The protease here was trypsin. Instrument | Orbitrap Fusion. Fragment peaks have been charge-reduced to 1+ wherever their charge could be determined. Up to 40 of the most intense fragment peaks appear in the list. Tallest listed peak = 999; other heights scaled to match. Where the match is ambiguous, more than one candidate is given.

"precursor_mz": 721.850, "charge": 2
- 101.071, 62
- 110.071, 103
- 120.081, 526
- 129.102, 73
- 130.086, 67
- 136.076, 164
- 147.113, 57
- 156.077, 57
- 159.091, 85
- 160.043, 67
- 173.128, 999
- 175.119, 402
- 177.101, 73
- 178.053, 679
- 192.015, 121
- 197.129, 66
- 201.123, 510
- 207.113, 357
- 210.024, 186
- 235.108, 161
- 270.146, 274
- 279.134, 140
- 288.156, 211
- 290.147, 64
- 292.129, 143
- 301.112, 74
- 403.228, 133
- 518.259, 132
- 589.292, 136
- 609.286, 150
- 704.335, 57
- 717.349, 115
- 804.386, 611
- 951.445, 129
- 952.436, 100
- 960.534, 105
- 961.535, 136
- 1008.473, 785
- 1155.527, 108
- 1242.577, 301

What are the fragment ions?
y1 at 175.119; y2 at 290.147; y3 at 403.228; y4 at 518.259; y5 at 589.292; y6 at 717.349; y7 at 804.386; y8 at 951.445; y9 at 1008.473; y10 at 1155.527; y11 at 1242.577; b2 at 201.123; b3 at 288.156; b3-18 at 270.146; a2 at 173.128; SF-28 internal at 207.113; SF internal at 235.108; SFG internal at 292.129; Q immonium at 101.071; F immonium at 120.081

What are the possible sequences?
SLSFGFSQADIDR
Probability: 0.99

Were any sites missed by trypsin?
No missed sites.